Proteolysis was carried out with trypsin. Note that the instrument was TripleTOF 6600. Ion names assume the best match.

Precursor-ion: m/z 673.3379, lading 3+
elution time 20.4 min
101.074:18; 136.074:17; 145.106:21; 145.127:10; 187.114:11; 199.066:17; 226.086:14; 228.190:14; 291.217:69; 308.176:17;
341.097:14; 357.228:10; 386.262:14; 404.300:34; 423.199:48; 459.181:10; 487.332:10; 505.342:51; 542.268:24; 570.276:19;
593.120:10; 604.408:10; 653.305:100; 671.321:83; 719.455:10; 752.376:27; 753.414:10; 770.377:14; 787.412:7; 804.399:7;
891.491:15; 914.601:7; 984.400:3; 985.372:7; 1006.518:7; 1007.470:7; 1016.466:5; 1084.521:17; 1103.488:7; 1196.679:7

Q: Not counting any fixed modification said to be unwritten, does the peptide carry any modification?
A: Yes, it has an iTRAQ 4-plex tag on the N-terminus and an iTRAQ 4-plex tag on K15.

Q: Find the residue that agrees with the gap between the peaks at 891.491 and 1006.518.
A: The gap amounts to 115.027; the matching residue is aspartate (D) at residue mass 115.027.

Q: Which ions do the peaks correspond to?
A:
m/z 291.217: y1 +K(+144.10)
m/z 404.300: y2 +L
m/z 505.342: y3 +T
m/z 604.408: y4 +V
m/z 719.455: y5 +D
m/z 891.491: y7 +GD
m/z 1006.518: y8 +D
m/z 308.176: b1 +(+144.10)-Y
m/z 423.199: b2 +D
m/z 570.276: b3 +F
m/z 671.321: b4 +T
m/z 770.377: b5 +V
m/z 487.332: y3-H2O
m/z 653.305: b4-H2O
m/z 752.376: b5-H2O
m/z 542.268: a3
m/z 136.074: Y immonium
m/z 145.106: intact tag

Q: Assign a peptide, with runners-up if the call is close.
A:
1) (+144.10)-YDFTVQNDGDDVTLK(+144.10) (99%)

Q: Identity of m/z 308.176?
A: You are looking at b1 at m/z 308.176, which corresponds to the first residue (Y), charge 1+.